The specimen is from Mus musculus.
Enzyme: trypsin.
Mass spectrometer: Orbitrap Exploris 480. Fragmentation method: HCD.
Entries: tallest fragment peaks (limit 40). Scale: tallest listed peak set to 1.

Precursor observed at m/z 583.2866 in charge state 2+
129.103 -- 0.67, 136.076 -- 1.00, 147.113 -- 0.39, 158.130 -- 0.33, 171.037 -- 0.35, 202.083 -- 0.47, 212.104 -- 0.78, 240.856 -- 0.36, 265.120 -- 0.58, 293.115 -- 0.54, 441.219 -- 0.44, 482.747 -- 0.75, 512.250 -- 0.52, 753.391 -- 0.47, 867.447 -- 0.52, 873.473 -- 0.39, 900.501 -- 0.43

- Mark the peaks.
  y1 +K	147.113
y3 +FM[+15.9949]	441.219
y4 +A	512.250
y6 +IQ	753.391
y7 +N	867.447
y8(2+) +P	482.747
b2 +SN	202.083
y1-H2O	129.103

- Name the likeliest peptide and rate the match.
  SNPNIQAFM[+15.9949]K
Probability: 0.99
Runners-up: none

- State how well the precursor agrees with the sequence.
  Expected m/z 583.2871; deviation -0.9 ppm.

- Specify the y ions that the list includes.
  y1, y3, y4, y6, y7 and y8.

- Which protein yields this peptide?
  Beta-hexosaminidase subunit alpha (Hexa, P29416), residues 331 to 340.